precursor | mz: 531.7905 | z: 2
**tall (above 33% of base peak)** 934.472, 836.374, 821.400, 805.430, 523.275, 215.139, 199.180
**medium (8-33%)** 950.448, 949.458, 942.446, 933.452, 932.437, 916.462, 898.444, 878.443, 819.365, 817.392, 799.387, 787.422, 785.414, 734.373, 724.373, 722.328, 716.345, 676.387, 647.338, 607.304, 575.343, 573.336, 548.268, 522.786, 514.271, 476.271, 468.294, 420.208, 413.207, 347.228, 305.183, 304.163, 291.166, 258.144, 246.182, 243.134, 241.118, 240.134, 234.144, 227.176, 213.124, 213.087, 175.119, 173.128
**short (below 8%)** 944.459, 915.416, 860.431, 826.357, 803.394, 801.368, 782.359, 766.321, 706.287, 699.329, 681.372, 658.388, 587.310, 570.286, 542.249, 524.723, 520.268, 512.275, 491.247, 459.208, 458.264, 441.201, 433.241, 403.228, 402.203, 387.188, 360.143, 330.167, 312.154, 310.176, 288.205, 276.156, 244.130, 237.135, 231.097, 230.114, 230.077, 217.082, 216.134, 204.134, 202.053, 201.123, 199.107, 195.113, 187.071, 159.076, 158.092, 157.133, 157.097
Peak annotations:
b2-H2O	240.13
b2-NH3	241.12
y2	246.18
b2	258.14
int(ETV-H2O)	312.15
int(ETV)	330.17
y3	347.23
b3	387.19
y4-H2O	458.26
int(EETV)	459.21
y4	476.27
precursor-H2O 2+	522.79
precursor-NH3 2+	523.28
y5	575.34
y6	676.39
b6	716.35
y7-H2O	787.42
b7-H2O	799.39
y7	805.43
b7	817.39
b8-H2O	898.44
b8	916.46
y8	934.47
Interpretation: KEETVETVK, 90%
Modifications: none
Calculated monoisotopic mass: 1061.5605 Da
Error: +5.6 ppm
Intensity explained: 36%
Bond coverage: 8 of 8
Order not shown by the fragments: none

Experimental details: Source organism: Nicotiana benthamiana. Conditions of this sample: material: leaf; treatment: biotin labelling; time: 2 h; extract: streptavidin enrichment of biotinylated proteins. Protease used: trypsin. The fragmentation method was HCD, and the measurements were made on Q Exactive.